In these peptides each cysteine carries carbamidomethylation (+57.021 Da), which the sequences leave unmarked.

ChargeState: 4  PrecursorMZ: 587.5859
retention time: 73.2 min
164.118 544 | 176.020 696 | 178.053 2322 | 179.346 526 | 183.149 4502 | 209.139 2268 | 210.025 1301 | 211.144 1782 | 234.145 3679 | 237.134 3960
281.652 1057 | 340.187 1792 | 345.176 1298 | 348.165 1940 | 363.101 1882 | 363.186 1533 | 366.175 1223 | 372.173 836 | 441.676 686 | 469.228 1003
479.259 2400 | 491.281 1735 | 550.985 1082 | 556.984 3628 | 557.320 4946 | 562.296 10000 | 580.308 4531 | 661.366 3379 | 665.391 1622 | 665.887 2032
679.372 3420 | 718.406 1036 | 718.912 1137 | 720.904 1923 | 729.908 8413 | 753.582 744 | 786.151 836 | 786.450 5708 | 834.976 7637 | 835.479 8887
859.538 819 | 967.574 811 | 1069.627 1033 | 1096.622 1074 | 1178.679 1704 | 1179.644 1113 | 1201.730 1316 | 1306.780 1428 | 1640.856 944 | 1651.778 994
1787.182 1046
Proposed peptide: HVELTVPLEELIDRLVKESK (near certain, 99%)
Chemical formula: C105H179N27O33
Intensity explained: 82%
Bonds covered: 12 of 19
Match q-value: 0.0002
Identified fragments: 234.145 -> y2; 363.186 -> y3; 491.281 -> y4; 859.538 -> y7; 665.391 -> y11 2+; 729.908 -> y12 2+; 786.450 -> y13 2+; 834.976 -> y14 2+; 556.984 -> y14 3+; 237.134 -> b2; 366.175 -> b3; 479.259 -> b4; 580.308 -> b5; 679.372 -> b6; 340.187 -> b6 2+; 345.176 -> y3-H2O; 1069.627 -> y9-H2O; 720.904 -> y12-H2O 2+; 1096.622 -> y19-H2O 2+; 348.165 -> b3-H2O; 562.296 -> b5-H2O; 281.652 -> b5-H2O 2+; 661.366 -> b6-H2O; 209.139 -> a2; 183.149 -> internal-PL-CO; 211.144 -> internal-PL; 372.173 -> internal-LEE; 469.228 -> internal-PLEE; 557.320 -> y14 3+ 13C; 665.887 -> y11 2+ 13C; 835.479 -> y14 2+ 13C

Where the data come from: In terms of species, the sample is from Arabidopsis thaliana. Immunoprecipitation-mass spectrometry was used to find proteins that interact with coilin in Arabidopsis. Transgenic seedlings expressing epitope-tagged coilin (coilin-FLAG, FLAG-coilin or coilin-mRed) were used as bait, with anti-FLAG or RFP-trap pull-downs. Proteins were subjected to digestion with trypsin. MS instrument: Q Exactive | fragmentation: HCD.